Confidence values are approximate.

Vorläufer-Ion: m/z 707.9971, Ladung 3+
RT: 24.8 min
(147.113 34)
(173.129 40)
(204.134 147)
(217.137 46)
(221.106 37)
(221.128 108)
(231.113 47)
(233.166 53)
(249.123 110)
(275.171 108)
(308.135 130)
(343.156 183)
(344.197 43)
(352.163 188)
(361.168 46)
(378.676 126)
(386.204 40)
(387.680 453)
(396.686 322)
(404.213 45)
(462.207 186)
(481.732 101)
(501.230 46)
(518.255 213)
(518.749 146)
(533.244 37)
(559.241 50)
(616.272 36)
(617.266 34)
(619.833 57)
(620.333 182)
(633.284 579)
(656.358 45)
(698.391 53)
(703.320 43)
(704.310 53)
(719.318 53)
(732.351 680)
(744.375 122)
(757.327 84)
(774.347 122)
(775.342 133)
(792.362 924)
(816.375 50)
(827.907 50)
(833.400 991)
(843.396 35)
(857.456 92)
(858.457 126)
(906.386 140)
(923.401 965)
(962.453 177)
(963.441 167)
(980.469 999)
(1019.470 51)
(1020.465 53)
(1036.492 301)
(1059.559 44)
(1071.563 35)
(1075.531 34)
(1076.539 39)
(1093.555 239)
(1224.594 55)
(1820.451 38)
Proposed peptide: [+42.0106]-M[+15.9949]HSPQTSAMLFTVDNEAGK (prob. 0.85)
Modified residues: acetylation on the N-terminus and oxidation on M1
Formula: C89H140N24O32S2
Calculated mass: 2120.9507 Da
Error: +8.8 ppm
Explained intensity: 45%
Cleavages seen: 11 of 18
Protein match: Alanine--tRNA ligase, cytoplasmic (AARS1, P49588)
Protein positions: 880-898
Observed mass: 2120.969 Da
Residues whose order the peaks leave open: M1-A8
Labelled peaks:
  147.11 y1 +K
  204.13 y2 +G
  275.17 y3 +A
  404.21 y4 +E
  518.26 y5 +N
  633.28 y6 +D
  732.35 y7 +V
  833.40 y8 +T
  980.47 y9 +F
  1093.56 y10 +L
  1224.59 y11 +M
  386.20 y4-H2O
  501.23 y5-NH3
  816.38 y8-NH3
  962.45 y9-H2O
  963.44 y9-NH3
  481.73 y9-H2O(2+)
  221.13 FT-CO internal
  231.11 FT-H2O internal
  249.12 FT internal
  616.27 PQTSAM internal

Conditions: Species of origin: Homo sapiens. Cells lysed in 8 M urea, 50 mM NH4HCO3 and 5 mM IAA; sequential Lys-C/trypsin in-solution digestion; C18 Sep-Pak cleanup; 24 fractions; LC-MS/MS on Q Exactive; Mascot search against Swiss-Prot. Sample conditions: run type: fraction series; strain: Hep3B; material: cells; health: hepatocellular carcinoma; method: Q Exactive, data-dependent LC-MS/MS; fraction: fraction 7. MS2 fragmentation method: HCD.